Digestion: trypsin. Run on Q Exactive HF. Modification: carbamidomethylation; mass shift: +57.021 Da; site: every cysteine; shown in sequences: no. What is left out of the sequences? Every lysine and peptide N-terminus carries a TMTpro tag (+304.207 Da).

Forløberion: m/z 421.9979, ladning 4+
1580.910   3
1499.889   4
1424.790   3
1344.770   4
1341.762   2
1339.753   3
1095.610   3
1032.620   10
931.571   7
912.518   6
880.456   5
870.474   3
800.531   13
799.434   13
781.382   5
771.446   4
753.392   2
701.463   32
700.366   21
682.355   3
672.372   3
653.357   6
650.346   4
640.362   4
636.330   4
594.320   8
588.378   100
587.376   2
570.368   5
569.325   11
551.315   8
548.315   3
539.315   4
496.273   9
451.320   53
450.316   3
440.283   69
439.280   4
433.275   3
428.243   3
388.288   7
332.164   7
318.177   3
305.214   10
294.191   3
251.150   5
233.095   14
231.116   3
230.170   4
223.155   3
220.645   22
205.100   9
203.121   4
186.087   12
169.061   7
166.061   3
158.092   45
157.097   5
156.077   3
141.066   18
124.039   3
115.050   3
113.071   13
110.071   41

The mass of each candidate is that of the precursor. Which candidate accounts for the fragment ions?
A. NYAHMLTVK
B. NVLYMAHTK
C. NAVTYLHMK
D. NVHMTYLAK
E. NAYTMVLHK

E
b and y ions matched: 3 for A, 1 for B, 1 for C, 1 for D and 7 for E.

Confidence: 99%
Assignments:
- y2, 588.378
- y1, 451.320
- imm H, 110.071
- y3, 701.463
- y4, 800.531
- y6, 1032.620
- cleaved tag, 305.214
- int TMV, 332.164
- y5, 931.571
- b3, 653.357
- y2-H2O, 570.368
- b3-NH3, 636.330